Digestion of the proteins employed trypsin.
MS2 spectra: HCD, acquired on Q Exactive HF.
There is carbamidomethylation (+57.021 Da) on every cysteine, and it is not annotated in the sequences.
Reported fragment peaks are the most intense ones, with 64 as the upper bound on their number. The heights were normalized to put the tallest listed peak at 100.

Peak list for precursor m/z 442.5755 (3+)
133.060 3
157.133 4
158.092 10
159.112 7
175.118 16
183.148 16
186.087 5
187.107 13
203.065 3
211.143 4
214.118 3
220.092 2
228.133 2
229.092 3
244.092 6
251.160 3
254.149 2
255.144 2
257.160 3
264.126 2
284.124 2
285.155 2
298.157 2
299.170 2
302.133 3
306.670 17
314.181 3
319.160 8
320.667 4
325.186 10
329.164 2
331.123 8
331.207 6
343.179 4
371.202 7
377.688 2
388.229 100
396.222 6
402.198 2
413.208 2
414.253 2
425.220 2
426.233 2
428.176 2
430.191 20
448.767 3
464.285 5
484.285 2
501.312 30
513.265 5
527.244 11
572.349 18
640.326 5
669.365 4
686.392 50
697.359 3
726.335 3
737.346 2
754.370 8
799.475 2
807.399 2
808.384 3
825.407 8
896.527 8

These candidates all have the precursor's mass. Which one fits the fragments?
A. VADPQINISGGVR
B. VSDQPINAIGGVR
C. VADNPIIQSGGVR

B: VSDQPINAIGGVR.

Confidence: almost certain
Ions assigned: 158.092 -> y1-NH3+; 159.112 -> a2+; 175.118 -> y1+; 183.148 -> internal PI-CO; 186.087 -> internal NA; 187.107 -> b2+; 203.065 -> internal SD; 211.143 -> internal PI; 214.118 -> internal GGV; 228.133 -> internal IN; 244.092 -> internal DQ; 251.160 -> y5++; 257.160 -> y2-NH3+; 284.124 -> b3-H2O+; 299.170 -> internal INA; 302.133 -> b3+; 314.181 -> y3-NH3+; 325.186 -> internal PIN; 331.123 -> internal SDQ; 331.207 -> y3+; 371.202 -> y4-NH3+; 388.229 -> y4+; 396.222 -> internal PINA; 402.198 -> a4+; 428.176 -> internal SDQP; 430.191 -> b4+; 448.767 -> y9++; 484.285 -> y5-NH3+; 501.312 -> y5+; 527.244 -> b5+; 572.349 -> y6+; 640.326 -> b6+; 669.365 -> y7-NH3+; 686.392 -> y7+; 737.346 -> b7-NH3+; 754.370 -> b7+; 799.475 -> y8+; 807.399 -> b8-H2O+; 808.384 -> b8-NH3+; 825.407 -> b8+; 896.527 -> y9+